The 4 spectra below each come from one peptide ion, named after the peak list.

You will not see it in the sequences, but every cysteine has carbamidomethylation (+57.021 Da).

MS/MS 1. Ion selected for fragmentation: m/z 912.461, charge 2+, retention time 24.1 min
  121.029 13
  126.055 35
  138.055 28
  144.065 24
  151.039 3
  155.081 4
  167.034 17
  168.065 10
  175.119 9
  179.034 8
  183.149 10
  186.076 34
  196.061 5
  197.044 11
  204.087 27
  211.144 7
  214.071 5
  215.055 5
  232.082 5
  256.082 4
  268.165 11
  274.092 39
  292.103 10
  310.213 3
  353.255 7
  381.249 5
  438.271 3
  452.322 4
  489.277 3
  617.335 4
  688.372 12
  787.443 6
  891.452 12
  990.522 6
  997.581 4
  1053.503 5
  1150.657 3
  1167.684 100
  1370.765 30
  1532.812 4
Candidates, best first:
1) LGPLVAQAAT[Glycan:O-HexNAc1Hex1NeuAc1]AR | 0.90
Monoisotopic mass: 1822.9048 Da; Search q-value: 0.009; Species: Equus caballus; Order not fixed by the main ion series: L1-G2, A8-A11
Explained peaks: y1 = 175.119 | y5 = 489.277 | y6 = 617.335 | y7 = 688.372 | y8 = 787.443 | y10 = 997.581 | b3 = 268.165 | b4 = 381.249 | a4 = 353.255 | HexNAc fragment oxonium = 138.055 | HexNAc fragment oxonium = 144.065 | HexNAc-2H2O oxonium = 168.065 | HexNAc-H2O oxonium = 186.076 | HexNAc oxonium = 204.087 | NeuAc-H2O oxonium = 274.092 | NeuAc oxonium = 292.103 | Y0 = 1167.684 | Y1 = 1370.765 | internal GP = 155.081 | internal PL-28 = 183.149 | internal PL = 211.144 | internal PLV = 310.213

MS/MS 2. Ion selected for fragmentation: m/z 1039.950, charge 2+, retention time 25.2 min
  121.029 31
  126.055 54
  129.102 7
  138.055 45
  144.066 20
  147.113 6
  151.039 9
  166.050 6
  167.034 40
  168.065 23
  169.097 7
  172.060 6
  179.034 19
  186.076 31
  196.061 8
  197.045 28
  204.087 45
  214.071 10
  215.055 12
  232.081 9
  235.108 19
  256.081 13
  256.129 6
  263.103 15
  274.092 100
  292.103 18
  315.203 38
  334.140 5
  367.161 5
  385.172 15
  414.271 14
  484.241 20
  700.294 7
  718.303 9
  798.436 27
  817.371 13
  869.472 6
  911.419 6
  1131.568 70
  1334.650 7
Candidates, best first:
1) DFAPAS[Glycan:O-HexNAc1Hex1NeuAc2]EVPAK | 0.90
Monoisotopic mass: 2077.8838 Da; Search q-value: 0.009; Order not fixed by the main ion series: D1-F2, P4-E7, P9-A10
Explained peaks: y1 = 147.113 | y3 = 315.203 | y4 = 414.271 | y8 = 798.436 | y9 = 869.472 | b2 = 263.103 | b3 = 334.140 | b7 = 718.303 | b8 = 817.371 | y1-18 = 129.102 | b7-18 = 700.294 | a2 = 235.108 | HexNAc fragment oxonium = 138.055 | HexNAc fragment oxonium = 144.066 | HexNAc-2H2O oxonium = 168.065 | HexNAc-H2O oxonium = 186.076 | HexNAc oxonium = 204.087 | NeuAc-H2O oxonium = 274.092 | NeuAc oxonium = 292.103 | Y0 = 1131.568 | Y1 = 1334.650 | internal AP = 169.097 | internal PAS = 256.129 | internal PASE = 385.172 | internal PASEV = 484.241

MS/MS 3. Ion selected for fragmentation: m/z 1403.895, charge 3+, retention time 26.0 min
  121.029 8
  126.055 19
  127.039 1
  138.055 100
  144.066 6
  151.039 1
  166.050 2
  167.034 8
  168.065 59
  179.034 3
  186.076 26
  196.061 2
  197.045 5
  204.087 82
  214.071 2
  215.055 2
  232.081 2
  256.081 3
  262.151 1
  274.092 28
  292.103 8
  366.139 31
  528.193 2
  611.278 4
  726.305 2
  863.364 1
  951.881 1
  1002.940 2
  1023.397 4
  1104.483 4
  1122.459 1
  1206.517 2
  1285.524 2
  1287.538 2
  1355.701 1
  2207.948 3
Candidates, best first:
1) LN[Glycan:HexNAc4Hex5NeuAc2]YTLDYVCHDGYESR | 0.90
Monoisotopic mass: 4208.6408 Da; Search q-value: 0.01; Species: Equus caballus; Order not fixed by the main ion series: L1-D6, G12-E14, S15-R16
Explained peaks: y2 = 262.151 | y5 = 611.278 | y6 = 726.305 | y7 = 863.364 | y8 = 1023.397 | y9 = 1122.459 | y10 = 1285.524 | HexNAc fragment oxonium = 138.055 | HexNAc fragment oxonium = 144.066 | HexNAc-2H2O oxonium = 168.065 | HexNAc-H2O oxonium = 186.076 | HexNAc oxonium = 204.087 | NeuAc-H2O oxonium = 274.092 | NeuAc oxonium = 292.103 | HexHexNAc oxonium = 366.139 | Hex2HexNAc oxonium = 528.193 | Y0^2 = 1002.940 | Y1^2 = 1104.483 | Y1 = 2207.948

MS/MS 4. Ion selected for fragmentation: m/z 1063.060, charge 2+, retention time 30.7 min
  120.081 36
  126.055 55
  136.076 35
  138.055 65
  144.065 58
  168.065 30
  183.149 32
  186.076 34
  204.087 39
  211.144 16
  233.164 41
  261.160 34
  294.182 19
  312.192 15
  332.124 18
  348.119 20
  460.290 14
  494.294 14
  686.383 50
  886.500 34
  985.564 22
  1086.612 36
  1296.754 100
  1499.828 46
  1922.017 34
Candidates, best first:
1) LFDSYPITVTVPEVVSR with O-linked sugar of composition HexNAc1 (+203.079 Da) (unlocalised) | 0.90
Explained peaks: y4 = 460.290 | y6 = 686.383 | y8 = 886.500 | y9 = 985.564 | y10 = 1086.612 | y12 = 1296.754 | b2 = 261.160 | a2 = 233.164 | HexNAc fragment oxonium = 138.055 | HexNAc fragment oxonium = 144.065 | HexNAc-2H2O oxonium = 168.065 | HexNAc-H2O oxonium = 186.076 | HexNAc oxonium = 204.087 | Y0 = 1922.017 | internal PI-28 = 183.149 | internal PI = 211.144 | internal PIT-18 = 294.182 | internal PIT = 312.192 | immonium F = 120.081 | immonium Y = 136.076

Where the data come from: The sample comes from Equus caballus. Digestion protease: trypsin. What were the spectra measured on? Q Exactive.